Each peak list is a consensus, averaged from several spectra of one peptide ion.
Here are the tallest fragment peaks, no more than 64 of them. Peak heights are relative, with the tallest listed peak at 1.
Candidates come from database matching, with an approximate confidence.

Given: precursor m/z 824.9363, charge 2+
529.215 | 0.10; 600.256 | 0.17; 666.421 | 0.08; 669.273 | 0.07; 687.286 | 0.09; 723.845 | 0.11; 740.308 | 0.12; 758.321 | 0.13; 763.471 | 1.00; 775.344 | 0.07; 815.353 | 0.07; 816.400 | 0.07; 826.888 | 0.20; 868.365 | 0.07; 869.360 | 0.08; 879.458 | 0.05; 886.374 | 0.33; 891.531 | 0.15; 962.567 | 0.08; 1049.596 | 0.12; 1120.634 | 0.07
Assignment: AAEEQASAQPPPLAIR (0.90)
Modifications: none | Matched intensity: 82% | Bonds covered: 6 of 15 | Residues the ladder does not order: A1-Q5, P11-R16
Peak identities:
* 529.215 = b(5)
* 600.256 = b(6)
* 666.421 = y(6)
* 669.273 = b(7)-H2O
* 687.286 = b(7)
* 740.308 = b(8)-H2O
* 758.321 = b(8)
* 763.471 = y(7)
* 868.365 = b(9)-H2O
* 869.360 = b(9)-NH3
* 886.374 = b(9)
* 891.531 = y(8)
* 962.567 = y(9)
* 1049.596 = y(10)
* 1120.634 = y(11)

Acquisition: The sample is from Zea mays. Precursors were fragmented using CID.